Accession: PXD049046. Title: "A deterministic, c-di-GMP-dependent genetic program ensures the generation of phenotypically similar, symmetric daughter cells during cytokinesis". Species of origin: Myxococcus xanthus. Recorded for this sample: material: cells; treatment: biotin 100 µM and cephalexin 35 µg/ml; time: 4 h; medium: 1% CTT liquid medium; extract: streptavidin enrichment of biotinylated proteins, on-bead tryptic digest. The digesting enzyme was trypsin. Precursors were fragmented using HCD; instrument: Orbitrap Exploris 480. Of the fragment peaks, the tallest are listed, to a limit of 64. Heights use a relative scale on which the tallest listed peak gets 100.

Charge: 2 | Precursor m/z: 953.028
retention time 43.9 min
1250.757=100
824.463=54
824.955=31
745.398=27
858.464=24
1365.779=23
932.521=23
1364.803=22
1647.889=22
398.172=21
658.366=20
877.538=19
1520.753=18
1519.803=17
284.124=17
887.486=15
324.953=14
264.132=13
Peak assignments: internal APD = 284.124; internal PDAN = 398.172; y14(2+) = 824.463; y10 = 1250.757; y11 = 1364.803
Best candidate: SVAPDANPYLVLYTLLR - strong, 90%
PTMs: none; Bonds covered: 3 of 16; Protein match: Glutamine synthetase (BHS09_04700, A0AAE6KQL2); Residues: 373-389; Protein's organism: Myxococcus xanthus